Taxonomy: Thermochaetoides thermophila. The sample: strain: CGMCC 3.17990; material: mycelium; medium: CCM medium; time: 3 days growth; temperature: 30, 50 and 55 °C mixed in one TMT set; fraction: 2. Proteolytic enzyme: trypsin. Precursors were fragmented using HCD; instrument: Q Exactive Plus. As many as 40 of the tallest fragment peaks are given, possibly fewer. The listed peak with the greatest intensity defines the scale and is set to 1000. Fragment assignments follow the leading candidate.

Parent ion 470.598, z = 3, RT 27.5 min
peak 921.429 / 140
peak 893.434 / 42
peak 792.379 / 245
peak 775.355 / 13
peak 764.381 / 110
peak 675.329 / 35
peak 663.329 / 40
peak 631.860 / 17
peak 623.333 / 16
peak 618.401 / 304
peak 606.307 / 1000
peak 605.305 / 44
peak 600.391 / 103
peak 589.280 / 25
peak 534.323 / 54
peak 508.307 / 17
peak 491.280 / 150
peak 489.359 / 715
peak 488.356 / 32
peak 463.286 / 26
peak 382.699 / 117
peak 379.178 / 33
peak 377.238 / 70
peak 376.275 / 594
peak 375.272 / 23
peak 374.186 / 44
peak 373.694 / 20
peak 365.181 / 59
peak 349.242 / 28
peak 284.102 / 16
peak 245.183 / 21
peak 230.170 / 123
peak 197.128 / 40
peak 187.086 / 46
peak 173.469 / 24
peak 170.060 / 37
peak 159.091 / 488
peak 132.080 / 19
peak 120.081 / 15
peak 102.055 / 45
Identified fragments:
376.275: y1 +K[+229.1629]
489.359: y2 +L
245.183: y2(2+)
618.401: y3 +E
377.238: b1 +[+229.1629]-F
491.280: b2 +N
606.307: b3 +D
792.379: b4 +W
921.429: b5 +E
600.391: y3-H2O
589.280: b3-NH3
775.355: b4-NH3
349.242: a1
463.286: a2
893.434: a5
102.055: Imm-E
120.081: Imm-F
159.091: Imm-W
230.170: whole tag
Best match: [+229.1629]-FNDWELK[+229.1629] (99%)
PTMs: a TMT 6/10/11-plex tag on the N-terminus and a TMT 6/10/11-plex tag on K7; Calculated mass: 1408.7756 Da; Matched intensity: 83%; Bonds covered: 6 of 6; Source protein: proline--tRNA ligase (CTHT_0036140, G0S7A3); Protein positions: 380-386; Protein's organism: Chaetomium thermophilum